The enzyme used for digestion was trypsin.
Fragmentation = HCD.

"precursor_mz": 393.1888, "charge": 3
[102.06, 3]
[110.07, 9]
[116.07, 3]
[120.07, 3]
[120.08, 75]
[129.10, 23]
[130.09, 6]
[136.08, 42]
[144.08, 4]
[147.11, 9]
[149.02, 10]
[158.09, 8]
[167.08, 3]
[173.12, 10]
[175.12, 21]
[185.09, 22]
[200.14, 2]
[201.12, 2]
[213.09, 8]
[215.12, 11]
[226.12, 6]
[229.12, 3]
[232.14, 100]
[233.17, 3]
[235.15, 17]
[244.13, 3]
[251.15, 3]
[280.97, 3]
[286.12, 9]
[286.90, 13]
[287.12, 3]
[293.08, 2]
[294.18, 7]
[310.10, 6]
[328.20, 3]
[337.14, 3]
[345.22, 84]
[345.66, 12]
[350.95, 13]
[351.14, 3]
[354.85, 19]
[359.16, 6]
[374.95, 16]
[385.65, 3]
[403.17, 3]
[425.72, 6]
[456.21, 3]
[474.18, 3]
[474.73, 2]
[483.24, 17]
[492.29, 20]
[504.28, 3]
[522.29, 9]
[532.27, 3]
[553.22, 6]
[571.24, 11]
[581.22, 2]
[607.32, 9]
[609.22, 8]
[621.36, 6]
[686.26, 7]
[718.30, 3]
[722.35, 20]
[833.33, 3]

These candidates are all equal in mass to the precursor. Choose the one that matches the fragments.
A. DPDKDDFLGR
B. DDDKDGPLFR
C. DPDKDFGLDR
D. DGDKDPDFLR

Candidate A: DPDKDDFLGR. b and y ions that find a matching peak: 15 for A, 2 for B, 10 for C and 1 for D.

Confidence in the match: near certain
Interpreted peaks:
y1: 175.12
y2: 232.14
y3: 345.22
y3++: 173.12
y4: 492.29
y5: 607.32
y6: 722.35
y7++: 425.72
y8++: 483.24
y9+++: 354.85
b2: 213.09
b4: 456.21
b5: 571.24
b5++: 286.12
b6: 686.26
b7: 833.33
y1-NH3: 158.09
y2-NH3: 215.12
y3-NH3: 328.20
y8-NH3++: 474.73
b3-H2O: 310.10
b5-H2O: 553.22
a2: 185.09
int DK: 244.13
int DKD: 359.16
int DKDD: 474.18
imm. F: 120.08